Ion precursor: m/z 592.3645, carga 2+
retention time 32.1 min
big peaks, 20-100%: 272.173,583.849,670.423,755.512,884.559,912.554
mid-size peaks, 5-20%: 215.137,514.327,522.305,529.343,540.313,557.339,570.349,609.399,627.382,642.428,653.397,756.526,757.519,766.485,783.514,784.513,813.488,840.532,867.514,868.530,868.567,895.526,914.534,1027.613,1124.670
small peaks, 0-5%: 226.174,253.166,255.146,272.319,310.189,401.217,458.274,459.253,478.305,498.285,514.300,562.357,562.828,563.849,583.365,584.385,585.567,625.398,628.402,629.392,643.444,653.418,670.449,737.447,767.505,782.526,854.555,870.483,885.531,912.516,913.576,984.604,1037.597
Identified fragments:
253.17 b2-NH3
255.15 y2-NH3
272.17 y2
401.22 y3
458.27 b4
514.30 y4
540.31 b5-NH3
557.34 b5
583.37 precursor-H2O++
583.85 precursor-NH3++
627.38 y5
642.43 a6
653.40 b6-NH3
670.42 b6
755.51 a7
766.49 b7-NH3
783.51 b7
813.49 y7
884.56 a8
895.53 b8-NH3
912.55 b8
914.53 y8
1027.61 y9
Top hit: RITSVLIEPR
Est. probability: 99%
Runners-up: -
Precursor error: +5.1 ppm; Matched intensity: 69%; Bond coverage: 8 of 9; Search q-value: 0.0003; Observed mass: 1182.714 Da; Residues whose order the peaks leave open: P9-R10

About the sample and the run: The sample originates from Adineta vaga. Sample details: material: whole animal soluble protein extract. Digestion of the proteins employed trypsin. The instrument used was timsTOF Pro.